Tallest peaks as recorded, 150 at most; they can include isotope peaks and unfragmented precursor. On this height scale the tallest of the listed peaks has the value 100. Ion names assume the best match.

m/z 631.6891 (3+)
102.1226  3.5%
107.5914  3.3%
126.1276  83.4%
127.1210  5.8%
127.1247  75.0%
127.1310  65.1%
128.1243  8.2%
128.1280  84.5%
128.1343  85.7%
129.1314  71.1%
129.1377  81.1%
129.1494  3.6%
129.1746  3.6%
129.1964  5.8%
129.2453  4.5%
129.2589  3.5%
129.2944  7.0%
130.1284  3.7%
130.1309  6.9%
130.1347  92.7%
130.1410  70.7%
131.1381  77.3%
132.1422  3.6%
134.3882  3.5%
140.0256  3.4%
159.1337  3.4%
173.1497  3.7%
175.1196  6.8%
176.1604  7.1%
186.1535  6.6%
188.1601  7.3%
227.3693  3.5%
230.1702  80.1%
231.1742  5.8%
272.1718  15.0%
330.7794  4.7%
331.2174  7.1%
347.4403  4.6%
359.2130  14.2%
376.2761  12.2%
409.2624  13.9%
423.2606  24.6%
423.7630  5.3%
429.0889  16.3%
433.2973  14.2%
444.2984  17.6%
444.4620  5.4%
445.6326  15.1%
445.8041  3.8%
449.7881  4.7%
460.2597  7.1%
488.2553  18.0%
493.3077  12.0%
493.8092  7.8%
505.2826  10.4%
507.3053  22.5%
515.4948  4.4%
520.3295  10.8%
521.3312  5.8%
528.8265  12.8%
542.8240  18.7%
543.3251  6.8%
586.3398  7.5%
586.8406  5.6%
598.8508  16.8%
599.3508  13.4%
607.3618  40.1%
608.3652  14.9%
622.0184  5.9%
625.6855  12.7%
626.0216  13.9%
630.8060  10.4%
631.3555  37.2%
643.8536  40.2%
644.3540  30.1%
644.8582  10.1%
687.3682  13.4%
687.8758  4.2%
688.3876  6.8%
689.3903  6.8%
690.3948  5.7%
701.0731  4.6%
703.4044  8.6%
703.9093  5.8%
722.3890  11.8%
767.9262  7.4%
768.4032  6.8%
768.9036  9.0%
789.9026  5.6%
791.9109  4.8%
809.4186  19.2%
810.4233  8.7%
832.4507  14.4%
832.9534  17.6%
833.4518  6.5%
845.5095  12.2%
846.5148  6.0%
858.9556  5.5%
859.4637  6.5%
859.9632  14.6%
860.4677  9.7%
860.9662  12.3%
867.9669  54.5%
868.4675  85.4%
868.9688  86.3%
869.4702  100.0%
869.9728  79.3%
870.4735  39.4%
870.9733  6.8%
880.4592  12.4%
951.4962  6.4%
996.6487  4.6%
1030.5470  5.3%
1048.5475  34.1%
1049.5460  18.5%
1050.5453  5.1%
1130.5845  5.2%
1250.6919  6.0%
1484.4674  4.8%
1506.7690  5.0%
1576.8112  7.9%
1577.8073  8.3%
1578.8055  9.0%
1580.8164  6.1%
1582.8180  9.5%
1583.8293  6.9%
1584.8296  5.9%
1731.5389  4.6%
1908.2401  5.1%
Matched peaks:
- reporter ion, 126.1276
- reporter ion, 127.1210
- reporter ion, 127.1247
- reporter ion, 127.1310
- reporter ion, 128.1243
- reporter ion, 128.1280
- reporter ion, 128.1343
- reporter ion, 129.1314
- reporter ion, 129.1377
- reporter ion, 130.1284
- reporter ion, 130.1309
- reporter ion, 130.1347
- reporter ion, 130.1410
- reporter ion, 131.1381
- reporter ion isotope, 132.1422
- intact tag, 230.1702
- intact tag isotope, 231.1742
- a1, 331.2174
- b1, 359.2130
- y1, 376.2761
- b3(2+), 423.2606
- b3(2+) isotope, 423.7630
- y2, 433.2973
- a2, 460.2597
- b2, 488.2553
- b5(2+), 507.3053
- y3, 520.3295
- y3 isotope, 521.3312
- b6(2+), 542.8240
- b6(2+) isotope, 543.3251
- b7(2+), 586.3398
- b7(2+) isotope, 586.8406
- y4, 607.3618
- y4 isotope, 608.3652
- prec-H2O(3+), 625.6855
- prec-H2O(3+) isotope, 626.0216
- b8(2+), 643.8536
- b8(2+) isotope, 644.3540
- b8(2+) 2nd isotope, 644.8582
- b9(2+), 687.3682
- b9(2+) isotope, 687.8758
- y10(2+), 703.4044
- y10(2+) isotope, 703.9093
- y5, 722.3890
- y11(2+), 767.9262
- y6, 809.4186
- y6 isotope, 810.4233
- b3, 845.5095
- b3 isotope, 846.5148
- y7, 880.4592
- y8, 951.4962
- y9, 1048.5475
- y9 isotope, 1049.5460
- y9 2nd isotope, 1050.5453
Likeliest peptide: (+229.16)-EEK(+229.16)PAASDSSGK(+229.16)
Estimated confidence: very strong, 99%
Molecular formula: C72[13C]12H140N17[15N]3O28 | Calculated monoisotopic mass: 1892.0460 Da | Share of listed intensity explained: 59% | Cleavages seen: 11 of 11 | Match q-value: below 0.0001 | Protein: RCG52996, isoform CRA_a (Tfg, Q6AYR1) | Protein positions: 145-156 | Organism: Rattus norvegicus | Residues the ladder does not order: none

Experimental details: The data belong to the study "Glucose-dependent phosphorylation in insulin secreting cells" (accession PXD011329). In terms of species, the sample is from Rattus norvegicus. Sample conditions: strain: INS-1E; material: cell lysate; medium: Krebs-Ringer bicarbonate HEPES buffer; multiplexed conditions: high glucose 16.7 mM and low glucose 2.5 mM at 5, 30 and 60 min. The protease used was trypsin. Mass spectrometer used: LTQ Orbitrap Elite.